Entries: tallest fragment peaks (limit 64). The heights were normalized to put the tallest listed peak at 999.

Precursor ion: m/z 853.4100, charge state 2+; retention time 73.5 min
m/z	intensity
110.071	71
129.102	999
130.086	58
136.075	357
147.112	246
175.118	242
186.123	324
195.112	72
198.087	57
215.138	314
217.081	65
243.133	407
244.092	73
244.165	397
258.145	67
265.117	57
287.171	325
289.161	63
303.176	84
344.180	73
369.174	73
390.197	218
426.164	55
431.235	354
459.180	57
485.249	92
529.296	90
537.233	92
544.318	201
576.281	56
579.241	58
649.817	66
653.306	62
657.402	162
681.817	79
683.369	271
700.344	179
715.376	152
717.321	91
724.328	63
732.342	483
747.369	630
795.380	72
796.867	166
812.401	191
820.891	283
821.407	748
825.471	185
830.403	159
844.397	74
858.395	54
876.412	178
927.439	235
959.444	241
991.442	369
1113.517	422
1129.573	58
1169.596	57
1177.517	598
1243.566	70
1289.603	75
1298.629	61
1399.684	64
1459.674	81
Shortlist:
  IETGKWDEPLM(ox)NEK (0.99)
Formula: C74H116N18O26S
Calculated monoisotopic mass: 1704.8029 Da
Precursor mass error: +1.5 ppm
Share of listed intensity explained: 69%
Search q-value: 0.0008
Precursor neutral mass: 1704.805 Da
Matched peaks:
  129.102 y(1)-H2O
  130.086 y(1)-NH3
  147.112 y(1)
  186.123 int GK
  215.138 a(2)
  243.133 b(2)
  244.092 int NE
  258.145 y(2)-H2O
  287.171 int TGK
  344.180 b(3)
  390.197 y(3)
  529.296 b(5)
  537.233 y(4)
  649.817 y(11)-CH4SO²⁺
  653.306 y(10)²⁺
  681.817 y(11)²⁺
  683.369 y(6)-CH4SO
  700.344 y(12)-CH4SO²⁺
  715.376 b(6)
  732.342 y(12)²⁺
  747.369 y(6)
  796.867 y(13)²⁺
  821.407 precursor-CH4SO²⁺
  830.403 b(7)
  844.397 precursor-H2O²⁺
  858.395 y(7)-H2O
  876.412 y(7)
  927.439 y(8)-CH4SO
  959.444 b(8)
  991.442 y(8)
  1113.517 y(9)-CH4SO
  1177.517 y(9)
  1298.629 y(11)-CH4SO
  1399.684 y(12)-CH4SO

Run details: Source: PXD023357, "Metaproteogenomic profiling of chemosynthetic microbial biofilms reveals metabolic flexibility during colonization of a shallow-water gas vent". Conditions of this sample: organism: microbial mat metagenome (Epsilon- and Gammaproteobacteria); material: filamentous microbial biofilm; setting: shallow-water marine gas vent, about 3 m depth; extract: total protein, Laemmli buffer and urea, in-gel trypsin digest; method: label-free nanoLC-MS/MS, C18, Q Exactive HF, data-dependent acquisition. Digest: trypsin.